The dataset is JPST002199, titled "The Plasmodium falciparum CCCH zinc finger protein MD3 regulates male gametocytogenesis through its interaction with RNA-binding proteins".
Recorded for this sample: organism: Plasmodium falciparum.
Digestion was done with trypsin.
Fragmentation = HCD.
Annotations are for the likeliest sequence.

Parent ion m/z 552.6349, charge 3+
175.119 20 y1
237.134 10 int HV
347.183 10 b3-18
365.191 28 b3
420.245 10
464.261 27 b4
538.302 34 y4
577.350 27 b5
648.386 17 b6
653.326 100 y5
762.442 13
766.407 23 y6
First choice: NIHVIANQLDSYLR
Conf.: 85%
Not ruled out: NLHVIANQLDSYLR, 15%
PTMs: none
Mass error: +2.3 ppm
Intensity explained: 93%
Bonds covered: 8 of 13
Measured neutral mass: 1654.883 Da
Stretches of unproven order: N1-H3, N7-Q8, S11-L13